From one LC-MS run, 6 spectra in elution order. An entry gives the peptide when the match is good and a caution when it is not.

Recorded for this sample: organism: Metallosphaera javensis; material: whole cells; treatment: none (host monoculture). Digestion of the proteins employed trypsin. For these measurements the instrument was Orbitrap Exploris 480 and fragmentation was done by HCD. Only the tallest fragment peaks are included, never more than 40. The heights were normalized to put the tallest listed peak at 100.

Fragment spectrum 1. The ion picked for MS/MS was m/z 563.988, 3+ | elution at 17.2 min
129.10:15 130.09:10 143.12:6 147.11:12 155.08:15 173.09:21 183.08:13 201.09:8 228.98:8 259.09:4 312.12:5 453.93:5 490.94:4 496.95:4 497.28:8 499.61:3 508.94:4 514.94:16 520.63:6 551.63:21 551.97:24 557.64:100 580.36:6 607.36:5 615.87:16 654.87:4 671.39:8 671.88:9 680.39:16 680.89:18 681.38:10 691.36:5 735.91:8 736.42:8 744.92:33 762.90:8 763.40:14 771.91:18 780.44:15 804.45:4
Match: unknown

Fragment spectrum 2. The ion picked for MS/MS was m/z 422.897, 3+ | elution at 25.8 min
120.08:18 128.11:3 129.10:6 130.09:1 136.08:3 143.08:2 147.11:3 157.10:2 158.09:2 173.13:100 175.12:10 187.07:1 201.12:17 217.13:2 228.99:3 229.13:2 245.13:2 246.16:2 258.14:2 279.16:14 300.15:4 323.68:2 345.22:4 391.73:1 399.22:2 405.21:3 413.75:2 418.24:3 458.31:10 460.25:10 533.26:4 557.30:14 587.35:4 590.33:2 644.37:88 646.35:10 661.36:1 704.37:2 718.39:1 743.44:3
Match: unidentified
Some peaks fit a peptide that may have been co-isolated: TVGEIVAR (2+), giving y1 (175.12); b2 (201.12); y2 (246.16); b3 (258.14); y3 (345.22); y4 (458.31); y5 (587.35); y6 (644.37); y7 (743.44)

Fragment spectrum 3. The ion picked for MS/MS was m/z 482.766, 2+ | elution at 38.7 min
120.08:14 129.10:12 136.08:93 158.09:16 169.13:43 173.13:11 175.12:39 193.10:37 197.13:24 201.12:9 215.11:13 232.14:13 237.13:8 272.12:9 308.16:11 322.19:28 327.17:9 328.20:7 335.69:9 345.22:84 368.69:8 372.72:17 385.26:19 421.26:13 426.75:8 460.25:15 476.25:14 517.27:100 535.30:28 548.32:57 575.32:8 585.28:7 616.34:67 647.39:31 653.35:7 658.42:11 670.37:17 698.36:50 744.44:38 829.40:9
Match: GYPVYPLR (0.95)
Chemical formula: C47H69N11O11
Intensity explained: 34%
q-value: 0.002
Fragment ions: immonium Y (136.08); y1-NH3 (158.09); y1 (175.12); a2 (193.10); y6 2+ (372.72); y3 (385.26); y4 (548.32); y5 (647.39); y6 (744.44)

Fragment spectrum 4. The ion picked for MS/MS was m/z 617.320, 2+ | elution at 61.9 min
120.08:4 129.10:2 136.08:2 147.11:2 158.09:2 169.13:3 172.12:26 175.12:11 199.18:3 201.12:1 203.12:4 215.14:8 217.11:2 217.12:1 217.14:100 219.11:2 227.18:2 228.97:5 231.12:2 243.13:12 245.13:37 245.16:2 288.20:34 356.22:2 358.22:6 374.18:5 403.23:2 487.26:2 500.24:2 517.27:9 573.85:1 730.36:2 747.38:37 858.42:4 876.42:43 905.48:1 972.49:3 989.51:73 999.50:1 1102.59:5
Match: MIMEIVNDLR (0.95)
Chemical formula: C52H92N14O16S2
Intensity explained: 65%
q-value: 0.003
Fragment ions: y1-NH3 (158.09); y1 (175.12); int(EI-CO) (215.14); a2 (217.14); int(EI) (243.13); b2 (245.13); y2 (288.20); int(IME) (374.18); y3 (403.23); int(IMEI) (487.26); y4-NH3 (500.24); y4 (517.27); y8-NH3 (972.49); y8 (989.51); y9 (1102.59)

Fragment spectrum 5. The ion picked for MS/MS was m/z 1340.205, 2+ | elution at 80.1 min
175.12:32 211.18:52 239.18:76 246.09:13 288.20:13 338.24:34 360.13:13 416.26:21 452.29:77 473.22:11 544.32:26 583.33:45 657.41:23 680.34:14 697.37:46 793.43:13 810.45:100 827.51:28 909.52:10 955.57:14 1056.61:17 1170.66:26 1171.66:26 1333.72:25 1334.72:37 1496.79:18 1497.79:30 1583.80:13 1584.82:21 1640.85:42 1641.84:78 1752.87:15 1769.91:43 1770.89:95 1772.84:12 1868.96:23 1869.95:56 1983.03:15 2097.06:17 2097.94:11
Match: none found

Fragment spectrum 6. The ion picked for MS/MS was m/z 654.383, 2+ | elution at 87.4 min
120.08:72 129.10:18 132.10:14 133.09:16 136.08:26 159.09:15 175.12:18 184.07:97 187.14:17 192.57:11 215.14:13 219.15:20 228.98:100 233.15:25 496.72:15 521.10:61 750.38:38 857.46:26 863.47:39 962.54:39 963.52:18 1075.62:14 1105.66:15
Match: no confident match